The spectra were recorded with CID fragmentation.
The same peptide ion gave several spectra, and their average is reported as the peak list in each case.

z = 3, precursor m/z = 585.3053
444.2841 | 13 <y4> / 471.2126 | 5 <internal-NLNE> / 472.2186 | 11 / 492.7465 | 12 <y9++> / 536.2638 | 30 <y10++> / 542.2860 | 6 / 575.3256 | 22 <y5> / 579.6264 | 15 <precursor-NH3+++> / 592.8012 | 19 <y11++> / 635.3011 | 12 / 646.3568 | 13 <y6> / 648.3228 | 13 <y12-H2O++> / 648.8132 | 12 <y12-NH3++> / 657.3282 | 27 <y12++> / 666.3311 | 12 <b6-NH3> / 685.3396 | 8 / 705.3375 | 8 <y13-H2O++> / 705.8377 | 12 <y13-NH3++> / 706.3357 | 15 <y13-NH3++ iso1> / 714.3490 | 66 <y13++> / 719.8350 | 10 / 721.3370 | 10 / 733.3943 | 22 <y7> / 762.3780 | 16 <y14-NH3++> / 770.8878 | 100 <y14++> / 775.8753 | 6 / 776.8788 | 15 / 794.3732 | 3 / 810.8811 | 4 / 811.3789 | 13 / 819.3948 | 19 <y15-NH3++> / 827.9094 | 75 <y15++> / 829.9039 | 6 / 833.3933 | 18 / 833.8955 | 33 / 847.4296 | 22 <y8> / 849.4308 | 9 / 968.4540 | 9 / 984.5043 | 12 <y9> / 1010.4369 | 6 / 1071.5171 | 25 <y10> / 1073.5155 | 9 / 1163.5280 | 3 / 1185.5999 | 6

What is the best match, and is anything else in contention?
1. VNLNEISHNSAMGLVR [99%]

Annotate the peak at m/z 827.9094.
Ion y15++ is the peak at m/z 827.9094: the last 15 residues (NLNEISHNSAMGLVR), charge 2+.

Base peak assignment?
For m/z 770.8878, the assignment is y14++: the last 14 residues (LNEISHNSAMGLVR), charge 2+.

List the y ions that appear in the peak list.
y4, y5, y6, y7, y8, y9, y10, y11, y12, y13, y14 and y15.